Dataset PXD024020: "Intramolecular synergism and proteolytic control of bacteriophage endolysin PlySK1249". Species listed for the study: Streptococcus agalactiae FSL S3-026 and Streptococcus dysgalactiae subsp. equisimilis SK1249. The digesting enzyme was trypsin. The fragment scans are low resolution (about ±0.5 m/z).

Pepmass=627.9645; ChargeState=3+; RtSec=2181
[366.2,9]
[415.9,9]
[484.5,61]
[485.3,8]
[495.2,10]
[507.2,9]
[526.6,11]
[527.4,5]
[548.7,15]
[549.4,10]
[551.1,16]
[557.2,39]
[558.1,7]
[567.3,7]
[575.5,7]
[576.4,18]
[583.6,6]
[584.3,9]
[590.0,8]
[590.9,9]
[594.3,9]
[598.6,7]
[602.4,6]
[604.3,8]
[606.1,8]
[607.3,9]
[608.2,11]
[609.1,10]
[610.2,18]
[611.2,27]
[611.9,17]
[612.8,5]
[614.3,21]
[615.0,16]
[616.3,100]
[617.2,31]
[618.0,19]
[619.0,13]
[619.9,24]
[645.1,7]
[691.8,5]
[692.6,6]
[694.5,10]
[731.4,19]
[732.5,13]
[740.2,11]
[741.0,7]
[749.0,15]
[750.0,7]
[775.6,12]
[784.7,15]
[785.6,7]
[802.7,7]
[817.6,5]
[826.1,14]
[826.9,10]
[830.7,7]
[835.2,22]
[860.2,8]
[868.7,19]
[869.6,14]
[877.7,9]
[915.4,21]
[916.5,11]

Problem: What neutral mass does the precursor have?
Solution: The expression (m/z − 1.00728) × 3 evaluates to 1880.872 Da.

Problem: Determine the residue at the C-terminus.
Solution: K, lysine.

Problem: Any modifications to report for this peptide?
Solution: No, none.

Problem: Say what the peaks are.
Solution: y4+ = 495.2 | y5+ +V = 594.3 | y6+ +H = 731.4 | y8++ +HV = 484.5 | y11++ +HYD = 691.8 | y12++ +N = 749.0 | y13++ +A = 784.7 | y14++ +T = 835.2 | y14+++ = 557.2 | b9+ = 915.4 | b10++ +H = 526.6 | b11++ +V = 576.4 | b12++ +H = 645.1 | b13++ +V = 694.5 | b16++ +SFN = 868.7 | y7++ or y10+++ = 415.9 | b9+ isotope = 916.5

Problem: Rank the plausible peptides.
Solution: GGVTANHYDHVHVSFNK
Estimated probability: 0.90

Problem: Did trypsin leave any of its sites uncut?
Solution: None were missed.

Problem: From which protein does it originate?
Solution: Sip (sip, B5G543, Streptococcus agalactiae), residues 420 to 436 (not unique: other genes encoding it, 3).

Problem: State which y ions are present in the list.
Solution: y4, y5, y6, y8, y11, y12, y13 and y14.